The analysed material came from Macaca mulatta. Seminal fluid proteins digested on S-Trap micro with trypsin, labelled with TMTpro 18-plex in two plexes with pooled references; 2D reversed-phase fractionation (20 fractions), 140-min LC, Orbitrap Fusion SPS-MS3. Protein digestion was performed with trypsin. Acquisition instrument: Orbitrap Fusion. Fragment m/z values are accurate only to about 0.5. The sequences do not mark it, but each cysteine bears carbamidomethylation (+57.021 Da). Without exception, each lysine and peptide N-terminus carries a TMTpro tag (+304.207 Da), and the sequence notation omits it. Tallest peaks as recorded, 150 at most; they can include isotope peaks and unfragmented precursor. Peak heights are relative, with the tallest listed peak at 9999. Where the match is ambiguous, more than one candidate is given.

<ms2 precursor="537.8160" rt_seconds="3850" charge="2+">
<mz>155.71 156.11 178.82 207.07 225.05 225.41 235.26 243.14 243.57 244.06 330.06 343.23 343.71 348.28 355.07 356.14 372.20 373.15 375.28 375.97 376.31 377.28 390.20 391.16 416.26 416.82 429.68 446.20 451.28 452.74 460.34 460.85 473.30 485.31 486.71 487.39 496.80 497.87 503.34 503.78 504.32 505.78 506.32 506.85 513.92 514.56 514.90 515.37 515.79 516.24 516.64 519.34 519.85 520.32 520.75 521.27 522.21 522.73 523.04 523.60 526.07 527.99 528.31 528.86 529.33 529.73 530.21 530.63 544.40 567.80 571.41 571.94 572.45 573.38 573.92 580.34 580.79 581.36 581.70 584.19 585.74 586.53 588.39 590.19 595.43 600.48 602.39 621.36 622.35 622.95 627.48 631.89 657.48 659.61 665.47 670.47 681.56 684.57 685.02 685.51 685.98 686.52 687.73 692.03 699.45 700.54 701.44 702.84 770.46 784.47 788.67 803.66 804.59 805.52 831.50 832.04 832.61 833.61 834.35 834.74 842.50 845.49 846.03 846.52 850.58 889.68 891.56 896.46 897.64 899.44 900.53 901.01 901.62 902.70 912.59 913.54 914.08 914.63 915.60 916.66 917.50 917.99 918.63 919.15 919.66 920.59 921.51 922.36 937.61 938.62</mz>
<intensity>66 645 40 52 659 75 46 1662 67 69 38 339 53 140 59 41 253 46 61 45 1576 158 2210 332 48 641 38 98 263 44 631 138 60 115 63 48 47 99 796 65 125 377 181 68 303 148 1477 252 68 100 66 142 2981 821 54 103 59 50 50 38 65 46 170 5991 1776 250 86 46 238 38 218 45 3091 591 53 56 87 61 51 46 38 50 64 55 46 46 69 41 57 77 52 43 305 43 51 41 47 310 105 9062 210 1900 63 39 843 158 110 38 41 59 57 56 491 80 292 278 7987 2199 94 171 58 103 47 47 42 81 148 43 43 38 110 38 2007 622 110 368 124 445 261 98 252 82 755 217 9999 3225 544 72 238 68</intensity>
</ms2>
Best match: APVIFSH
Match probability: 99%
Modifications: only the fixed ones | Elemental formula: C45[13C]7H80N10[15N]2O12 | Intensity explained: 69% | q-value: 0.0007 | Neutral mass: 1073.617 Da | Termini: one end was not made by the enzyme
Peaks accounted for: 156.11 is y1; 243.14 is y2; 390.20 is y3; 503.34 is y4; 699.45 is y6; 376.31 is b1; 572.45 is b3; 685.51 is b4; 832.61 is b5; 919.66 is b6; 372.20 is y3-H2O; 901.62 is b6-H2O; 544.40 is a3; 657.48 is a4; 804.59 is a5; 528.86 is p-H2O++; 373.15 is y3-H2O M+1; 377.28 is b1 M+1; 391.16 is y3 M+1; 573.38 is b3 M+1; 700.54 is y6 M+1; 833.61 is b5 M+1; 902.70 is b6-H2O M+1; 920.59 is b6 M+1